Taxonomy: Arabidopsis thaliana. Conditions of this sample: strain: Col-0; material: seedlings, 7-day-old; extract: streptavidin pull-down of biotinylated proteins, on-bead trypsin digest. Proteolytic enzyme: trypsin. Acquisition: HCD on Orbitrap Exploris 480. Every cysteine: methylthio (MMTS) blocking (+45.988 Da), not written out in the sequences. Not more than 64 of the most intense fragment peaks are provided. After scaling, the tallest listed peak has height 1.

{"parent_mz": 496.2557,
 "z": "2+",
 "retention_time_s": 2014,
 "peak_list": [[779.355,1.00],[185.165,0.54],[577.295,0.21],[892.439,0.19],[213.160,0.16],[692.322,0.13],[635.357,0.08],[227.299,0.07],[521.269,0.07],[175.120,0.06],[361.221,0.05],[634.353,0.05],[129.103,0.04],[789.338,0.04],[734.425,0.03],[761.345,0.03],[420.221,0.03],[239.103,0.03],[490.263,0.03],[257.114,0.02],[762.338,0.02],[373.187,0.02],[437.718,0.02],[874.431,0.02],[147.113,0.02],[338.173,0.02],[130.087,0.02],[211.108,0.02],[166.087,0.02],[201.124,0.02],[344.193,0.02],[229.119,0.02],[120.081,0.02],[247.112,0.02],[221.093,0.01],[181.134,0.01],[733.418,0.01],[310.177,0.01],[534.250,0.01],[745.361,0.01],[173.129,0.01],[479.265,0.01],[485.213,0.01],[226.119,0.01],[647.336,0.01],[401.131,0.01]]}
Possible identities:
#1 VLSDSESVR, very strong, 99%
PTMs: none
Theoretical neutral mass: 990.4982 Da
Precursor error: -1.4 ppm
Matched intensity: 76%
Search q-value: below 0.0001
Peaks accounted for:
* 173.129 = int. LS-28
* 175.120 = y_1
* 185.165 = a_2
* 201.124 = int. LS
* 213.160 = b_2
* 344.193 = y_3-17
* 361.221 = y_3
* 437.718 = y_8-18^2+
* 490.263 = y_4
* 577.295 = y_5
* 692.322 = y_6
* 761.345 = y_7-18
* 779.355 = y_7
* 874.431 = y_8-18
* 892.439 = y_8